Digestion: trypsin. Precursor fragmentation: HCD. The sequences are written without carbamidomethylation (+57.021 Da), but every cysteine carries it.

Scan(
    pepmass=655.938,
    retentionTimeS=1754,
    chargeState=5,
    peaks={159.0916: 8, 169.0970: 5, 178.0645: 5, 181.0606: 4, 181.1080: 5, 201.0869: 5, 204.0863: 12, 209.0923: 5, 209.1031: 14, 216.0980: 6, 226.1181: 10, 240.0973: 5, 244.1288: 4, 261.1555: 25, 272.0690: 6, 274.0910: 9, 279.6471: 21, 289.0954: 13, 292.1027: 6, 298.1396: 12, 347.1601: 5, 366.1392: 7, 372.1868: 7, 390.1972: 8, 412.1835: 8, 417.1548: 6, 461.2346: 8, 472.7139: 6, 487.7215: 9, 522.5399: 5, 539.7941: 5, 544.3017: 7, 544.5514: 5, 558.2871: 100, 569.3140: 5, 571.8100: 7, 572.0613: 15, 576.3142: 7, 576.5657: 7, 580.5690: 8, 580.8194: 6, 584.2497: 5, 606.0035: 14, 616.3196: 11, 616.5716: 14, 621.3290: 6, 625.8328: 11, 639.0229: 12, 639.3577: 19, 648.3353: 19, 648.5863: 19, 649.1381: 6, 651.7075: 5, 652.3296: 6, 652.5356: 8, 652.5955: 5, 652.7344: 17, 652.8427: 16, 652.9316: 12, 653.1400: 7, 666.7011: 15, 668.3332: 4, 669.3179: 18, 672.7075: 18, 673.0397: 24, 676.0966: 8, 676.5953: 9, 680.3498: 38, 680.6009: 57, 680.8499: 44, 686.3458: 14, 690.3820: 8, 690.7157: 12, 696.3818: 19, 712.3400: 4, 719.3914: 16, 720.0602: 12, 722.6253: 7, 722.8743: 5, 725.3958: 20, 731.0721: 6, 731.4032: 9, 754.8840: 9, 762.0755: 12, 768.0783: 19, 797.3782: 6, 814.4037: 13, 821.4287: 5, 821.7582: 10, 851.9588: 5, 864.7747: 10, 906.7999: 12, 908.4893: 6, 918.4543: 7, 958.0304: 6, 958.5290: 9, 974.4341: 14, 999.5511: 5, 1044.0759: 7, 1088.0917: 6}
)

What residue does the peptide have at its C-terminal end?
Lysine (K)

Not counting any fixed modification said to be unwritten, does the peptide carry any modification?
Modified: yes (oxidation on M4).

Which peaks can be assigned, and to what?
y2 261.1555
y3 390.1972
y4 461.2346
y5 558.2871
y5(2+) 279.6471
y6 686.3458
y7 814.4037
y8 974.4341
y8(2+) 487.7215
y20(3+) 762.0755
b2 209.1031
b5 584.2497
b15(2+) 851.9588
b16(2+) 908.4893
b16(3+) 606.0035
b17(2+) 958.0304
b17(3+) 639.0229
b18(3+) 672.7075
b19(2+) 1044.0759
b19(3+) 696.3818
b20(3+) 725.3958
b21(3+) 768.0783
b22(3+) 821.4287
b24(3+) 906.7999
y2-NH3 244.1288
y3-H2O 372.1868
y6-H2O 668.3332
y6-NH3 669.3179
y7-NH3 797.3782
b18-H2O(2+) 999.5511
a2 181.1080
parent-H2O(5+) 652.3296
parent-NH3(5+) 652.5356
PAE internal 298.1396
PAEN internal 412.1835
QCQ internal 417.1548
b17(3+)+i 639.3577
parent-NH3(5+)+i 652.7344
parent-NH3(5+)+2i 652.9316
b18(3+)+i 673.0397
b22(3+)+i 821.7582
b17(2+)+i 958.5290

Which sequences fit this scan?
HAEM(+15.99)VHTGLKLERALLVTASQCQQPAENK
Confidence in the match: 99%
Lower-ranked matches: none in contention

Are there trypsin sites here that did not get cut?
2, on the C-terminal side of K10 and R13.

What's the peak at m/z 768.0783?
The peak at m/z 768.0783 comes from b21(3+), that is, the first 21 residues (HAEMVHTGLKLERALLVTASQ), charge 3+.

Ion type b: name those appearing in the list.
b2, b5, b15, b16, b17, b18, b19, b20, b21, b22 and b24.